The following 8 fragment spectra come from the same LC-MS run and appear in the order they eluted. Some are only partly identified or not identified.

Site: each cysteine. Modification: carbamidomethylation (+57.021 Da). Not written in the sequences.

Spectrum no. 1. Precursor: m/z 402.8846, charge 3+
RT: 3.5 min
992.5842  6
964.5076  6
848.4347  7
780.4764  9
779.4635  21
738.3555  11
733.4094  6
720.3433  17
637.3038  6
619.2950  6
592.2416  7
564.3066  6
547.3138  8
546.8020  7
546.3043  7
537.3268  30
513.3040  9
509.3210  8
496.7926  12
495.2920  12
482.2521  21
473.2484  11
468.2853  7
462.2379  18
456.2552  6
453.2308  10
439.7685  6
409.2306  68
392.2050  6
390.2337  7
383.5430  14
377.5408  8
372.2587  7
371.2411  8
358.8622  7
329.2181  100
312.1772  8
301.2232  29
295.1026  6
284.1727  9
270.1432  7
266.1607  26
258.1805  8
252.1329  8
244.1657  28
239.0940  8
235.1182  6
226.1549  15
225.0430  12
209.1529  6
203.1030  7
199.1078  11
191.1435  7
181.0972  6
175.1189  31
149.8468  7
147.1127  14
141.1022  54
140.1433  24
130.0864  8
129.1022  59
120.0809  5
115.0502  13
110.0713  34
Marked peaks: y1 = 147.1127, y2 = 244.1657, y3 = 372.2587, y4 = 509.3210, y6 = 733.4094, y8 2+ = 482.2521, y1-H2O = 129.1022, y1-NH3 = 130.0864, y2-H2O = 226.1549, y8-H2O 2+ = 473.2484, immonium H = 110.0713
Candidate: K(gg)TESHHKPK picked at isotope +1 (very likely)
Matched intensity: 22%; Neutral mass: 1205.632 Da (M+1 peak); Residues whose order the peaks leave open: T2-E3, S4-H5

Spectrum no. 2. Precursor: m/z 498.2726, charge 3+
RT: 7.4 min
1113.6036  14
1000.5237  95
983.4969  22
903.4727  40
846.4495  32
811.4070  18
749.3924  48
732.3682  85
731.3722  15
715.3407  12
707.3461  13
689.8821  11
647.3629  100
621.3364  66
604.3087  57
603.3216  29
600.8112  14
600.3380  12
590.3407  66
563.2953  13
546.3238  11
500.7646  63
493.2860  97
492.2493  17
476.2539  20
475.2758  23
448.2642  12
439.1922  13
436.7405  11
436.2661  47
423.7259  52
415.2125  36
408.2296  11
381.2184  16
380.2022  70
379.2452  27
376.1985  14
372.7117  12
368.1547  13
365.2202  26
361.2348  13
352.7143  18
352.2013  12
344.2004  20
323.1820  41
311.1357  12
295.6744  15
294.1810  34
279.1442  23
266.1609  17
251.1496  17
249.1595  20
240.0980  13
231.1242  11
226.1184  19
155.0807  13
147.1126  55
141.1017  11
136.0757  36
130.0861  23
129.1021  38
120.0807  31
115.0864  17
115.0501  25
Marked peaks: y1 = 147.1126, y2 = 294.1810, y3 = 365.2202, y5 = 621.3364, y6 = 749.3924, y7 = 846.4495, y7 2+ = 423.7259, y8 = 903.4727, y10 = 1113.6036, b2 = 380.2022, b3 = 493.2860, b4 = 590.3407, b4 2+ = 295.6744, b5 = 647.3629, b6 2+ = 372.7117, b7 2+ = 436.7405, b8 = 1000.5237, b8 2+ = 500.7646, y1-H2O = 129.1021, y1-NH3 = 130.0861, y5-NH3 = 604.3087, y6-NH3 = 732.3682, y7-NH3 2+ = 415.2125, b3-H2O = 475.2758, b8-NH3 = 983.4969, b8-NH3 2+ = 492.2493, PG internal = 155.0807, PQ internal = 226.1184, HL internal = 251.1496, immonium F = 120.0807
Candidate: K(gg)HLPGPQQQAFK (near certain)
Matched intensity: 68%; Neutral mass: 1491.796 Da; Termini: one end was not made by the enzyme; Residues whose order the peaks leave open: K1-H2

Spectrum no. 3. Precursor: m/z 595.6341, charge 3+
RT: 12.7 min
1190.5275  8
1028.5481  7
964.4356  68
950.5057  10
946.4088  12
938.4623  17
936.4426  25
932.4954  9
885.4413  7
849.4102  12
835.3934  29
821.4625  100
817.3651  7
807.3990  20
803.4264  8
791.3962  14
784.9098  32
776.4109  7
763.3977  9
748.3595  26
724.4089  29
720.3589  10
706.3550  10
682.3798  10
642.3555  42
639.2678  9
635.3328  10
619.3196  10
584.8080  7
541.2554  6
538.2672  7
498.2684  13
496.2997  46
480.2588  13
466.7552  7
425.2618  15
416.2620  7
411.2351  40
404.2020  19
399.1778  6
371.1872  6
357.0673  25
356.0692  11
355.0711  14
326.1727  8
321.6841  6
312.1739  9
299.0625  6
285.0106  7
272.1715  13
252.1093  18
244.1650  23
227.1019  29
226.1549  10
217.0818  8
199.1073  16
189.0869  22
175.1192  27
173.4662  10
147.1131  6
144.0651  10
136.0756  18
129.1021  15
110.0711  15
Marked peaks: y1 = 175.1192, y3 = 416.2620, y5 = 642.3555, y5 2+ = 321.6841, y7 = 885.4413
Candidate: EAVEK(gg)LDNEPEIQR picked at isotope +1 (toss-up)
Neutral mass: 1783.880 Da (M+1 peak)

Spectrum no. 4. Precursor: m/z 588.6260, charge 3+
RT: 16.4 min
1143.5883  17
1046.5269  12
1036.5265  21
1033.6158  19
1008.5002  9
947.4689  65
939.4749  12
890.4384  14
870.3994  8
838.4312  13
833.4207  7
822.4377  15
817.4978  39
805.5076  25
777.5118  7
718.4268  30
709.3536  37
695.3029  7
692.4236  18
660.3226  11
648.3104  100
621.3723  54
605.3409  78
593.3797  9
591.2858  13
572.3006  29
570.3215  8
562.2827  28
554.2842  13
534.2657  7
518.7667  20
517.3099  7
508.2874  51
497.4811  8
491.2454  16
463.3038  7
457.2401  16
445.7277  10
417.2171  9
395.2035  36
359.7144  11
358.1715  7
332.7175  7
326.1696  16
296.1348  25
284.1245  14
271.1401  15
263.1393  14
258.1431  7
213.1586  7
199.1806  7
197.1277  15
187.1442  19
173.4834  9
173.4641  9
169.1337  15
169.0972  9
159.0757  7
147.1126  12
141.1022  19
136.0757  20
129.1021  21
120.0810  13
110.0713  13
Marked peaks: y1 = 147.1126, y4 = 491.2454, y5 = 562.2827, y6 = 709.3536, y7 = 822.4377, y9 = 1008.5002, b2 = 169.0972, b8 = 870.3994, y1-H2O = 129.1021, y2-H2O = 258.1431, a2 = 141.1022, immonium F = 120.0810
Candidate: APGDTAK(gg)DALFASQEK picked at isotope +1 (near certain)
Matched intensity: 16%; Neutral mass: 1762.856 Da (M+1 peak); Residues whose order the peaks leave open: A1-P2, G3-K7, S13-E15

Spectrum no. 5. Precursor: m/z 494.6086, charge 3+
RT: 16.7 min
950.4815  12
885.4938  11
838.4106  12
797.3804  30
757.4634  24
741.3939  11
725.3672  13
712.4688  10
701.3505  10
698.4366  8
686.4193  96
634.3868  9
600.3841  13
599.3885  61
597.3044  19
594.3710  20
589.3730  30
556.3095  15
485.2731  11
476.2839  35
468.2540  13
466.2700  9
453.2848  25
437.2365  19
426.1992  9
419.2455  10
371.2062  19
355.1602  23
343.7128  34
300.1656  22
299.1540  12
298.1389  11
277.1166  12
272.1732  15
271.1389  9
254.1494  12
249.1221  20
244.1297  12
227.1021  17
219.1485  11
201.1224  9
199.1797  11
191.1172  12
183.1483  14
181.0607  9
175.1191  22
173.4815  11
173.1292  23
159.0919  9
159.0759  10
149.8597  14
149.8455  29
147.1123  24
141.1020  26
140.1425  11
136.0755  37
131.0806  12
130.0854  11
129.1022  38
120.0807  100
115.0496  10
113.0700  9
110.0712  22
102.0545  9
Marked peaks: y1 = 147.1123, y3 = 476.2839, y4 = 589.3730, y5 = 686.4193, y5 2+ = 343.7128, y6 = 757.4634, y9 2+ = 556.3095, b2 = 300.1656, b3 = 371.2062, b4 = 468.2540, b5 = 597.3044, b6 = 725.3672, y1-H2O = 129.1022, y1-NH3 = 130.0854, a2 = 272.1732, APE internal = 298.1389, PEQ internal = 355.1602, APEQ internal = 426.1992, PLK(gg) internal = 453.2848, immonium E = 102.0545, immonium W = 159.0919
Candidate: LWAPEQAPLK(gg)SK (near certain)
Matched intensity: 40%; Neutral mass: 1480.804 Da; Termini: one end was not made by the enzyme; Residues whose order the peaks leave open: L1-W2, K10-S11

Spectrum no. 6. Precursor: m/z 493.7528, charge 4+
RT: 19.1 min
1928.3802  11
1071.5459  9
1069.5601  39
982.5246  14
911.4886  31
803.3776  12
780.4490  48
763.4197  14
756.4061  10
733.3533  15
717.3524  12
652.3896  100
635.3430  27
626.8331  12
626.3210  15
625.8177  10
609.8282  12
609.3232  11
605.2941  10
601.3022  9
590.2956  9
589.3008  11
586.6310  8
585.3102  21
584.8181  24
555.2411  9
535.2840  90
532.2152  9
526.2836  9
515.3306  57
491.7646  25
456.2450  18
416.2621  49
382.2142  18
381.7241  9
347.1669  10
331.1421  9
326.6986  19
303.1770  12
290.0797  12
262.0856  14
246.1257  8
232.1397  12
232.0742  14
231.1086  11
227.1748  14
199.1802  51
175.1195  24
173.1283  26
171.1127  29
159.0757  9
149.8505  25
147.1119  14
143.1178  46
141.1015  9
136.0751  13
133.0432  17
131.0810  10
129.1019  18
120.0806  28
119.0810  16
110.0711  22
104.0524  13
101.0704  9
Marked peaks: y1 = 175.1195, y2 = 303.1770, y3 = 416.2621, y4 = 515.3306, y5 = 652.3896, y5 2+ = 326.6986, y6 = 780.4490, y7 = 911.4886, y7 2+ = 456.2450, y8 = 982.5246, y8 2+ = 491.7646, y9 = 1069.5601, y9 2+ = 535.2840, y10 2+ = 584.8181, y11 2+ = 635.3430, y12 2+ = 756.4061, b2 = 171.1127, b3 = 331.1421, b6 = 803.3776, y6-NH3 = 763.4197, y6-NH3 2+ = 382.2142, y9-H2O 2+ = 526.2836, y11-NH3 2+ = 626.8331, a2 = 143.1178, SA-CO internal = 131.0810, SA internal = 159.0757, AC internal = 232.0742, CE-CO internal = 262.0856, CE internal = 290.0797, CEK(gg) internal = 532.2152, immonium Q = 101.0704, immonium M = 104.0524, immonium H = 110.0711, immonium C(cam) = 133.0432
Candidate: VACEK(gg)TVSAMQHVLQR picked at isotope +1 (near certain)
Matched intensity: 67%; Neutral mass: 1970.982 Da (M+1 peak); Residues whose order the peaks leave open: V1-A2

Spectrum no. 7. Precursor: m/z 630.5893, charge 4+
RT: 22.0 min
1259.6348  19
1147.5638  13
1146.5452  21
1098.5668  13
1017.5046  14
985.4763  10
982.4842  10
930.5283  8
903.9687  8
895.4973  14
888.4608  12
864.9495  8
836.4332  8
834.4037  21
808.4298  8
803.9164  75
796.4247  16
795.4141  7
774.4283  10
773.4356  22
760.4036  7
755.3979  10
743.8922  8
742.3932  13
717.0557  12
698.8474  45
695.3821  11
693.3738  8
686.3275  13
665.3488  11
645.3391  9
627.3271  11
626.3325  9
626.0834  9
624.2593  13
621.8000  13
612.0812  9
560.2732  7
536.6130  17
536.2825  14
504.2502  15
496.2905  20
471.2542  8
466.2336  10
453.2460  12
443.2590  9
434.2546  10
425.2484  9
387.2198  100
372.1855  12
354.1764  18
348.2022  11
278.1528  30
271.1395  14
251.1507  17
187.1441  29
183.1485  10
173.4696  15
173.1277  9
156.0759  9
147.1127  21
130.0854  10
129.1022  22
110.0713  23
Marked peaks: y1 = 147.1127, y2 = 278.1528, y4 = 504.2502, y6 = 773.4356, y6 2+ = 387.2198, y7 = 888.4608, y8 = 1017.5046, y9 = 1146.5452, y10 = 1259.6348, y11 2+ = 698.8474, y11 3+ = 466.2336, y12 2+ = 755.3979, y13 2+ = 803.9164, y13 3+ = 536.2825, y15 2+ = 903.9687, b2 = 372.1855, b3 = 471.2542, y1-H2O = 129.1022, y1-NH3 = 130.0854, y10-NH3 2+ = 621.8000, b2-H2O = 354.1764, b3-H2O = 453.2460, b4-H2O = 695.3821, b5-H2O = 796.4247, b6-H2O = 895.4973, b13-H2O 2+ = 864.9495, a3 = 443.2590, p-H2O 4+ = 626.0834, p-NH3 4+ = 626.3325, LH internal = 251.1507, PLH internal = 348.2022, IRPE internal = 496.2905, immonium H = 110.0713, y13 3+ iso1 = 536.6130
Candidate: EK(gg)VK(gg)TVPLHLEEDIRPEMK (very likely)
Matched intensity: 67%; Neutral mass: 2518.328 Da; Residues whose order the peaks leave open: E1-K2, T5-V6, I14-R15, P16-E17

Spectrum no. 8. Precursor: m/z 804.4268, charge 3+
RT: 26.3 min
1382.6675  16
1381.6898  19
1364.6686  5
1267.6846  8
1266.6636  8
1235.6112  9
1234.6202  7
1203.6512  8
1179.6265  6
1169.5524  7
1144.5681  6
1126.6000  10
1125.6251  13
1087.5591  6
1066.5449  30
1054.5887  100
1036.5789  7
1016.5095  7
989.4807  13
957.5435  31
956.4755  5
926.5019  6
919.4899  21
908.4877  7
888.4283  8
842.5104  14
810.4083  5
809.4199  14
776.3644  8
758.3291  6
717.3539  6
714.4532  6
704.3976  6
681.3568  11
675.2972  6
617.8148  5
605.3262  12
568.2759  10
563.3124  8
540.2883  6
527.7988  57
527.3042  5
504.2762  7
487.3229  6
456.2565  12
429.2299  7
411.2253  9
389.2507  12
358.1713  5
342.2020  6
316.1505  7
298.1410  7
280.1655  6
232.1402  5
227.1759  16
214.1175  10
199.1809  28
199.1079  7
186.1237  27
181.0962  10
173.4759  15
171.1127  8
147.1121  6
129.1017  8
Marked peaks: y1 = 147.1121, y4 = 487.3229, y6 = 714.4532, y8 = 842.5104, y9 = 957.5435, y10 = 1054.5887, y10 2+ = 527.7988, y11 = 1125.6251, y11 2+ = 563.3124, b2 = 214.1175, b3 = 456.2565, b7 = 888.4283, b8 = 989.4807, y1-H2O = 129.1017, b10-H2O = 1169.5524, b14-H2O 2+ = 776.3644, a2 = 186.1237, GL internal = 171.1127, TP-H2O internal = 181.0962, TP internal = 199.1079, K(gg)D internal = 358.1713, PN(deam)GAQV internal = 568.2759
Candidate: NVK(gg)DGLM(ox)TPTVAPN(deam)GAQVLQVK (likely)
Neutral mass: 2410.259 Da

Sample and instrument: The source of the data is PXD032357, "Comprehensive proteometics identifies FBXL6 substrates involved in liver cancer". Organism of origin: Mus musculus. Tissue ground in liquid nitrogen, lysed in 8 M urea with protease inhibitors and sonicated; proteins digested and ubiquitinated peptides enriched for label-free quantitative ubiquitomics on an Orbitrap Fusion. Experimental condition: material: liver tissue; health: hepatocellular carcinoma. The digestion used trypsin. Measured on Orbitrap Fusion (HCD).